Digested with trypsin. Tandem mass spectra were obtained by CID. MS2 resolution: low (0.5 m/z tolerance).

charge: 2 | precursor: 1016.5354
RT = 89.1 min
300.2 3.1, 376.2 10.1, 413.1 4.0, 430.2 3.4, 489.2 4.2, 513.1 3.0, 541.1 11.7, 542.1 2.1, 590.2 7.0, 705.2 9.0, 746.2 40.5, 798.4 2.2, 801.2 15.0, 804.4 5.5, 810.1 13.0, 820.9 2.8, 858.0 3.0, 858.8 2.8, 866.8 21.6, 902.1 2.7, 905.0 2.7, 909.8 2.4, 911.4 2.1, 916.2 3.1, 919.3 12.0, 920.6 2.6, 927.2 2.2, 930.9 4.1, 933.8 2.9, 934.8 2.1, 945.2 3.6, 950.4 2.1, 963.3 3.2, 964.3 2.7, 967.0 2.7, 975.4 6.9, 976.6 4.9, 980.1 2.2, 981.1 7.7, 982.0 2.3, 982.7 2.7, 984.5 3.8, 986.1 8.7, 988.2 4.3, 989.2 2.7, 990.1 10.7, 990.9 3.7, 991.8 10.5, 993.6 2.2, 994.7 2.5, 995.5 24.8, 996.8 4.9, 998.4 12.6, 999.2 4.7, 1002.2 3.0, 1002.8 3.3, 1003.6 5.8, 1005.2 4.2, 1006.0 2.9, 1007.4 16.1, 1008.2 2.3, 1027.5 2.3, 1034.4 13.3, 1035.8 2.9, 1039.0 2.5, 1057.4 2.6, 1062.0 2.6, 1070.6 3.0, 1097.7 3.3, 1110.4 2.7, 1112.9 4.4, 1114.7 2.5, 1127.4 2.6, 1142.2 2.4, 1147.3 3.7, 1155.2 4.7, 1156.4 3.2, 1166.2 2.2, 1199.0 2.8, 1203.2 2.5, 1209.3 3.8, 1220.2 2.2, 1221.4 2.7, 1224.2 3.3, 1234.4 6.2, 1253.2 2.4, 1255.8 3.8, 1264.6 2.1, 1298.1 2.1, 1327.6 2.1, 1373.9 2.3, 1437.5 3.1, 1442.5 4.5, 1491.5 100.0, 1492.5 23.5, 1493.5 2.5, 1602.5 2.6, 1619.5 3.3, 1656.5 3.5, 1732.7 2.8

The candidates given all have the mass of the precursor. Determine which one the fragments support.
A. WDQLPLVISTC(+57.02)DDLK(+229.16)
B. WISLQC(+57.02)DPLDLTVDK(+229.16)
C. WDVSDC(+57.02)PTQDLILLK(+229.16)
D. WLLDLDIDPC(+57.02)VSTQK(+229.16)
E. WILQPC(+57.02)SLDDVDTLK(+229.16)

Answer: E

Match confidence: very strong
Fragment annotation:
- 1491.5: y11
- 746.2: y11²⁺
- 1492.5: y11 M+1
- 866.8: y13²⁺
- 1007.4: prec-H2O²⁺
- 801.2: y12-H2O²⁺
- 1034.4: y7
- 810.1: y12²⁺
- 998.4: b8
- 919.3: y6
- 541.1: b4
- 376.2: y1
- 705.2: y4
- 590.2: y3
- 1234.4: y9
- 804.4: y5
- 1442.5: b12
- 489.2: y2
- 413.1: b3
- 513.1: a4
- 1732.7: y13
- 542.1: b4 M+1